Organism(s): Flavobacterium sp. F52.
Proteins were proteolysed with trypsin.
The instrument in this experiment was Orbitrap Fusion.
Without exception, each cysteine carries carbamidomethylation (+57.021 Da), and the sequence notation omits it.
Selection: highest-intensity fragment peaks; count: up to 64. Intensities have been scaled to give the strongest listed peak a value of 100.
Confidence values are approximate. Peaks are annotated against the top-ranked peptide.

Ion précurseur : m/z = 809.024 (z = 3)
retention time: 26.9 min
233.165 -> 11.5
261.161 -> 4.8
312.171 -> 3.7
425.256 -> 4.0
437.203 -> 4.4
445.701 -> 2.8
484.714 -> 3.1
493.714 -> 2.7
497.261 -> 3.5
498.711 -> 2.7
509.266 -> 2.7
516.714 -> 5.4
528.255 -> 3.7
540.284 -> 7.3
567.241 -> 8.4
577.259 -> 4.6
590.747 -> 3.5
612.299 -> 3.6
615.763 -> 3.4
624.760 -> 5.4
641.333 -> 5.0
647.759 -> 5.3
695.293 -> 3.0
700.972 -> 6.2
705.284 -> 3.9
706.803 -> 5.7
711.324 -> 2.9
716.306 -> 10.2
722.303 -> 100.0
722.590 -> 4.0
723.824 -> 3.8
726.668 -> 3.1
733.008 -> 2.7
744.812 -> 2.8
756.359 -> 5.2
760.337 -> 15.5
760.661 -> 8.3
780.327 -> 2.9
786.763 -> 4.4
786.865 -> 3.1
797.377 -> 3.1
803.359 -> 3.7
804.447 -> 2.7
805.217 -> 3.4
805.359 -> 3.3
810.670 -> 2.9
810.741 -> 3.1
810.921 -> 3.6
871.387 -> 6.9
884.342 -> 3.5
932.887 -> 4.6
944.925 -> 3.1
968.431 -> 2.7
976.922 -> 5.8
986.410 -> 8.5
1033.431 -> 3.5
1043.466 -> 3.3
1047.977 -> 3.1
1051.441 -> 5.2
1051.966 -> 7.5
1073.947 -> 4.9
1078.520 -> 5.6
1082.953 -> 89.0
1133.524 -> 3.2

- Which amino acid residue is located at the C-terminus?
  Residue: arginine (R).

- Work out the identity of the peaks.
  425.26 y3 +IHR | 540.28 y4 +D | 641.33 y5 +T | 756.36 y6 +D | 871.39 y7 +D | 986.41 y8 +D | 493.71 y8++ | 567.24 y9++ +F | 624.76 y10++ +D | 976.92 y17++ | 1082.95 y19++ +PD | 722.30 y19+++ | 261.16 b2 +FL | 312.17 y5-H2O++ | 484.71 y8-H2O++ | 615.76 y10-H2O++ | 695.29 y12-NH3++ | 1073.95 y19-H2O++ | 711.32 b13-H2O++ | 884.34 b16-NH3++ | 233.17 a2 | 803.36 precursor-NH3+++ | 612.30 internal PDGKVD

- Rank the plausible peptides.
  FLPDGKVDM[+15.9949]ASDFDDDTDIHR (0.99)